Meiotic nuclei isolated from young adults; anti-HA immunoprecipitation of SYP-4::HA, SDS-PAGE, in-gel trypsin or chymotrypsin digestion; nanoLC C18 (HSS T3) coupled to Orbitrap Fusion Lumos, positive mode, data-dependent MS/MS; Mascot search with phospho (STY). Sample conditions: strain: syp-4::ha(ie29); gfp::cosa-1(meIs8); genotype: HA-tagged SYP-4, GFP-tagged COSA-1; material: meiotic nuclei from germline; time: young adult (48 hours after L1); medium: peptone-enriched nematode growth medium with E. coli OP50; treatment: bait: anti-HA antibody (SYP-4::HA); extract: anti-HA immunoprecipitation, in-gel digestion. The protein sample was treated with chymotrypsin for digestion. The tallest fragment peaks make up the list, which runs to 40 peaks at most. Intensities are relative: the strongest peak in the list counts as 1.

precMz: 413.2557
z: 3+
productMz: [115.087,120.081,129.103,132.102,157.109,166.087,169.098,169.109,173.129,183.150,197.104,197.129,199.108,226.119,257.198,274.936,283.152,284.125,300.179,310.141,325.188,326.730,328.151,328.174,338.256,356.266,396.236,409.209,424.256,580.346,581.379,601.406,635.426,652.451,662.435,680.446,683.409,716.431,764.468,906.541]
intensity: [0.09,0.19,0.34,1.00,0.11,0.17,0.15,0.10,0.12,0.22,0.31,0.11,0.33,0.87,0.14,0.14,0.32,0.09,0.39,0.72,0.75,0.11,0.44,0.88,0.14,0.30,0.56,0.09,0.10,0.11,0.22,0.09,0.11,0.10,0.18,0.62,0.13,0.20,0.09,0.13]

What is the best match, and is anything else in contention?
KKVPQVPETVL, 99%

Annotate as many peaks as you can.
132.10 (y1), 257.20 (b2), 129.10 (b2++), 356.27 (b3), 581.38 (b5), 680.45 (b6), 906.54 (b8), 338.26 (b3-H2O), 662.44 (b6-H2O), 652.45 (a6), 310.14 (int. PET-H2O), 325.19 (int. VPQ), 328.15 (int. PET), 424.26 (int. VPQV)

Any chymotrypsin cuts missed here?
Missed cleavages: none.

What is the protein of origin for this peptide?
Large ribosomal subunit protein uL30 (rpl-7, O01802), residues 5 to 15.

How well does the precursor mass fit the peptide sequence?
The calculated m/z equals 413.2553; accordingly, the error equals +0.9 ppm.

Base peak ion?
The peak at m/z 132.102 comes from y1, that is, the last residue (L), charge 1+.